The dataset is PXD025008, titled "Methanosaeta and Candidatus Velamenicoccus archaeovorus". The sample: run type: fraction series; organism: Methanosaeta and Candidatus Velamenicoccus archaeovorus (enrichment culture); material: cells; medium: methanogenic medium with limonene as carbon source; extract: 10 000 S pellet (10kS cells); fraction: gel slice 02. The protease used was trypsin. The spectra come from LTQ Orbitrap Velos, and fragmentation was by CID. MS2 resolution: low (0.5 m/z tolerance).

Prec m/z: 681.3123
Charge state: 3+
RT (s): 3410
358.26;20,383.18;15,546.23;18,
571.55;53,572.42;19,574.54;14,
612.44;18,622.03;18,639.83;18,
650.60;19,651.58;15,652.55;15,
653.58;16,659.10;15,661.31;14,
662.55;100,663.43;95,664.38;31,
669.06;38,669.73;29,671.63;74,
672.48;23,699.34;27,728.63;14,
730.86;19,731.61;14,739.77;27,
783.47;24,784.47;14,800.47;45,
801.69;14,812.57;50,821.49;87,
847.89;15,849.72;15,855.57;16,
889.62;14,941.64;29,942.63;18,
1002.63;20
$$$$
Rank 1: ESAIYSIEEGYTSYTSNK (confidence 90%)
Modifications: none
Calculated monoisotopic mass: 2040.9164 Da
Matched intensity: 27%
Explained peaks:
546.23: b5-H2O
612.44: y5
622.03: b11 2+
639.83: y11 2+
699.34: y6
739.77: y13 2+
783.47: y7-NH3
784.47: y7-NH3 13C
800.47: y7
821.49: y14 2+
847.89: b15 2+